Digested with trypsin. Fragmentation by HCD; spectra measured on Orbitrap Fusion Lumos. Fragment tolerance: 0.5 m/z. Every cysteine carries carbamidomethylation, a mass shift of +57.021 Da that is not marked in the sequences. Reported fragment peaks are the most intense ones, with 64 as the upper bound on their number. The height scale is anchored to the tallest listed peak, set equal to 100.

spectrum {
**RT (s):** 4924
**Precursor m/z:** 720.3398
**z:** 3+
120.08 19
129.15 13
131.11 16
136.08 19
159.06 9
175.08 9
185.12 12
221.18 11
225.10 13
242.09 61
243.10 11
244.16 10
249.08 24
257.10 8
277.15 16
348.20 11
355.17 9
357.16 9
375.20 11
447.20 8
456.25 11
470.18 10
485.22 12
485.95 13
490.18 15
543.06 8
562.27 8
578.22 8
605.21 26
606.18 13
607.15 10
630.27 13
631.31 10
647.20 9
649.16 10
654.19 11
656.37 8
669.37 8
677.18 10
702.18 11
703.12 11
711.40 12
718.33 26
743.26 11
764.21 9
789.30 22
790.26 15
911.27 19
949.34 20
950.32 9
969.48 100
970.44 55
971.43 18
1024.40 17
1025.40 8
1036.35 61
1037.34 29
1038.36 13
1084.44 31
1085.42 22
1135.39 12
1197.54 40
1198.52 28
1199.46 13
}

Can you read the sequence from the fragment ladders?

The precursor's neutral mass is 2157.998 Da, given m/z 720.3398 and charge 3+.

The y series goes from the C-terminus, and its starting value is water plus a proton (19.018):
y1 175.08: +156.06 = R
y3 375.20: +200.12 = possibly A + E, or L/I + S, or T + V
y4 490.18: +114.98 = D
y5 605.21: +115.03 = D
y6 718.33: +113.12 = L/I
y7 789.30: +70.97 = A
y8 949.34: +160.04 = C(+57.02)
y9 1036.35: +87.01 = S
y10 1135.39: +99.04 = V
Whole peptide (MH+) minus the last y ion: 1023.61 = a gap of unknown composition

b ladder as read from the N-terminus, with a proton (1.007) as the base:
b2 277.15: +276.14 = possibly E + F, or E + M(+15.99), or L/I + Y
b3 348.20: +71.05 = A
b4 447.20: +99.00 = V
b6 649.16: +201.96 = possibly A + M, or D + S, or T + T
b7 764.21: +115.05 = D
b8 911.27: +147.06 = a gap consistent with F, or M(+15.99)
b9 1024.40: +113.13 = L/I

These singly charged ions give only part of the sequence: <276.14>AV<201.96>D<147.06>LVSCALDD<200.12>R. L is written for L/I.

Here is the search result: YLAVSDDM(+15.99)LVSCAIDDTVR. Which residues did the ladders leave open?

YL accounts for the 276.14 gap (calc. 276.147).
SD accounts for the 201.96 gap (calc. 202.059).
M(+15.99) accounts for the 147.06 gap (calc. 147.035).
TV accounts for the 200.12 gap (calc. 200.116).
The peptide's calculated mass is 2157.992 Da.

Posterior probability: 99%
Peak identities: 136.08 imm Y, 175.08 y(1), 249.08 a(2), 257.10 y(2)-NH3, 277.15 b(2), 348.20 b(3), 357.16 y(3)-H2O, 375.20 y(3), 447.20 b(4), 490.18 y(4), 562.27 b(10) 2+, 605.21 y(5), 606.18 y(5) isotope, 649.16 b(6), 718.33 y(6), 764.21 b(7), 789.30 y(7), 911.27 b(8), 949.34 y(8), 950.32 y(8) isotope, 1024.40 b(9), 1025.40 b(9) isotope, 1036.35 y(9), 1037.34 y(9) isotope, 1135.39 y(10)